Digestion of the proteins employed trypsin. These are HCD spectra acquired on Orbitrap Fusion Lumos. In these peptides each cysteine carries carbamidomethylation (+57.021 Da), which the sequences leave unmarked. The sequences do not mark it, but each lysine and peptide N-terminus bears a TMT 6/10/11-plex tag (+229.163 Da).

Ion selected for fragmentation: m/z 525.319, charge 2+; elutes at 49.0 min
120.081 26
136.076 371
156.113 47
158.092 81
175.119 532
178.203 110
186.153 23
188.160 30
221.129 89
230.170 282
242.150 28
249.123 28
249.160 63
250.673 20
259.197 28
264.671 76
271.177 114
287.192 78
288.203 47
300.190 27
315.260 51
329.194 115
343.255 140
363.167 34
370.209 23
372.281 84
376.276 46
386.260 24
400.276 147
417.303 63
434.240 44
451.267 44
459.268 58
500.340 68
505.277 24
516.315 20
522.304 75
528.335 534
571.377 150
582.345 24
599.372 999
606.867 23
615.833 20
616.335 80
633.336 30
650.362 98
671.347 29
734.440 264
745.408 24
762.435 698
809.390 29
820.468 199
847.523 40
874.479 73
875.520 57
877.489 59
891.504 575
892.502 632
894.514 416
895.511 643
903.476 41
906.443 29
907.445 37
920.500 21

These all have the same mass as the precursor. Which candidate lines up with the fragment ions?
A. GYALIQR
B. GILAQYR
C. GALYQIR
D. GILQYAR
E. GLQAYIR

E
b and y ions matched to peaks: 3 for A, 5 for B, 5 for C, 5 for D and 11 for E.

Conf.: 0.99
Explained peaks: {"imm Y": 136.076, "y1-NH3": 158.092, "y1": 175.119, "tag ion": 230.170, "internal-LQ": 242.150, "a1": 259.197, "y2-NH3": 271.177, "b1": 287.192, "y2": 288.203, "internal-QAY": 363.167, "a2": 372.281, "b2": 400.276, "y3-NH3": 434.240, "y3": 451.267, "a3": 500.340, "y4-NH3": 505.277, "parent-H2O++": 516.315, "y4": 522.304, "b3": 528.335, "a4": 571.377, "b4-NH3": 582.345, "b4": 599.372, "y5-NH3": 633.336, "y5": 650.362, "a5": 734.440, "b5-NH3": 745.408, "b5": 762.435, "a6": 847.523, "b6": 875.520}